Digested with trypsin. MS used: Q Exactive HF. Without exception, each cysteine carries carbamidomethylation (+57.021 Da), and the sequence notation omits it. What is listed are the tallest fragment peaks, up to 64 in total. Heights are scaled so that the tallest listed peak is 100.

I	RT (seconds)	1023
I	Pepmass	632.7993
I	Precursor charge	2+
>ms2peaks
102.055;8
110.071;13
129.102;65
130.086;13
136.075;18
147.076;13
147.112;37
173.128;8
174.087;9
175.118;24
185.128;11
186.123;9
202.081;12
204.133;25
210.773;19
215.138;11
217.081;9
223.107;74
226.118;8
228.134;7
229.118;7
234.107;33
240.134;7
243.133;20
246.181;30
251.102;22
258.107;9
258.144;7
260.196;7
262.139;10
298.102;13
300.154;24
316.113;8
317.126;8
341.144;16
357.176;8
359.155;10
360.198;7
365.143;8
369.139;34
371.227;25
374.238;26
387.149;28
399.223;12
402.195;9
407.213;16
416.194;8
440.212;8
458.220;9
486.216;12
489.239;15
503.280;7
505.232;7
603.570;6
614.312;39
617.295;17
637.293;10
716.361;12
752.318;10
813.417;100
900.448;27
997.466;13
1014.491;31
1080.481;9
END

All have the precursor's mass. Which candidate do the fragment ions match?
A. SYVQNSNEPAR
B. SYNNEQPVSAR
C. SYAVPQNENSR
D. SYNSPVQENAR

Candidate D, SYNSPVQENAR. b and y ions matched in the spectrum: 4 for A, 5 for B, 4 for C and 11 for D.

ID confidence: near certain
Fragment ions:
102.055	immonium E
136.075	immonium Y
175.118	y1
223.107	a2
251.102	b2
357.176	int. VQE
360.198	y3
365.143	b3
407.213	y7^2
489.239	y4
617.295	y5
716.361	y6
813.417	y7
900.448	y8
997.466	y9-NH3
1014.491	y9